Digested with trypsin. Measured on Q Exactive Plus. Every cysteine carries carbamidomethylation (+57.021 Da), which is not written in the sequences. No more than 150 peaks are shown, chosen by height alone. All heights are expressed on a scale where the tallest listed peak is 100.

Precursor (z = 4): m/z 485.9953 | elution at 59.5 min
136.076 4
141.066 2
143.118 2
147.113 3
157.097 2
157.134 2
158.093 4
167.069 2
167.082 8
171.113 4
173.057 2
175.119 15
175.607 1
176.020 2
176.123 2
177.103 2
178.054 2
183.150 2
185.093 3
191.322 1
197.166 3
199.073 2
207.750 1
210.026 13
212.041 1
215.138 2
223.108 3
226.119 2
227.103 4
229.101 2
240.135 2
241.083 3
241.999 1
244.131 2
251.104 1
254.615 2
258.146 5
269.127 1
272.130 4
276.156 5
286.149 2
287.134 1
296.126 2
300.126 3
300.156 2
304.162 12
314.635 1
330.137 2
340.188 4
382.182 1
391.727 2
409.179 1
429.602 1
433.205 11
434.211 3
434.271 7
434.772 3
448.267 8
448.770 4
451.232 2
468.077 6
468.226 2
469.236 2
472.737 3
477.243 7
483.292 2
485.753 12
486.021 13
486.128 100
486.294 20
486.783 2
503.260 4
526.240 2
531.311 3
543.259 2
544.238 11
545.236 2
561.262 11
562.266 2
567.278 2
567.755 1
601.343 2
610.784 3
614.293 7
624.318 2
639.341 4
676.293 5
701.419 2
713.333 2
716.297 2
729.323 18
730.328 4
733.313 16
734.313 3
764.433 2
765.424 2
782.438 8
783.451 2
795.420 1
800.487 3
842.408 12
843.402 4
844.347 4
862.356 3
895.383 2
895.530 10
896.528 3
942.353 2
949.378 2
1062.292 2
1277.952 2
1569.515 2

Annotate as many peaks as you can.
  158.093 y1-17
  175.119 y1
  176.123 y1 isotope
  272.130 y4-18^2
  286.149 y2-18
  287.134 y2-17
  300.156 internal-IEG
  304.162 y2
  330.137 y5-17^2
  340.188 internal-PEI
  391.727 b7^2
  433.205 y3
  434.211 y3 isotope
  448.267 b8^2
  448.770 b8^2 isotope
  483.292 b4
  531.311 b10-18^2
  543.259 y4-18
  544.238 y4-17
  545.236 y4-17 isotope
  561.262 y4
  562.266 y4 isotope
  676.293 y5
  716.297 y6-17
  733.313 y6
  734.313 y6 isotope
  764.433 b7-18
  765.424 b7-17
  782.438 b7
  844.347 y7-18
  862.356 y7
  895.530 b8
  896.528 b8 isotope
  949.378 y8

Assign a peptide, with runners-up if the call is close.
KKPEIEGLPSEGDQEER (0.99)

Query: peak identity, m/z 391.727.
The annotation at m/z 391.727 is b7^2, which stands for the first 7 residues (KKPEIEG), charge 2+.